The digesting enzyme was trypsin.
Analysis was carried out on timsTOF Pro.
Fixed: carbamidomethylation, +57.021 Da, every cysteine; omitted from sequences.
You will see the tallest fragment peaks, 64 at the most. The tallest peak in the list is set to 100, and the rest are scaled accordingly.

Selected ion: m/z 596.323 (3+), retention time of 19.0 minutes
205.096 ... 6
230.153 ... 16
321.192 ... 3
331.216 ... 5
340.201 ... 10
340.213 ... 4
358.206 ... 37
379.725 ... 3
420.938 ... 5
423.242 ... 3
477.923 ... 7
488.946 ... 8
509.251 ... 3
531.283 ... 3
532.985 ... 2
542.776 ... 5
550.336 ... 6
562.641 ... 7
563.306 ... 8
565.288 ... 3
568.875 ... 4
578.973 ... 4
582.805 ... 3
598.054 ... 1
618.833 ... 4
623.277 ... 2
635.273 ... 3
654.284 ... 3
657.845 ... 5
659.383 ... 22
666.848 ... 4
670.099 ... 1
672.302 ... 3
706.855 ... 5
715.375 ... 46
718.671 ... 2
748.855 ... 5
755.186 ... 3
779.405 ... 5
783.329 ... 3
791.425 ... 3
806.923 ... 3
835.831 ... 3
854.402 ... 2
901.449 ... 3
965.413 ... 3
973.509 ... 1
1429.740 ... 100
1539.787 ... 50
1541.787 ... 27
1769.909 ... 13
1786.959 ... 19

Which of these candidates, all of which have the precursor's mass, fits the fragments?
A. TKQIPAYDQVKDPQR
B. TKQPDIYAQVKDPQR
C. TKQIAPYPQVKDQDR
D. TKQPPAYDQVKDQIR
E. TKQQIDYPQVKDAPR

(D)

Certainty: secure, 99%
Peaks accounted for: 230.153 b2+, 321.192 y5-H2O++, 340.201 b3-H2O+, 358.206 b3+, 379.725 y6++, 531.283 y4+, 562.641 y14+++, 582.805 y9++, 657.845 y11-H2O++, 659.383 y5+, 666.848 y11++, 672.302 PPAYDQ internal, 706.855 y12-NH3++, 715.375 y12++, 779.405 y13++, 806.923 b14++, 901.449 b8+, 1429.740 y12+, 1539.787 y13-H2O+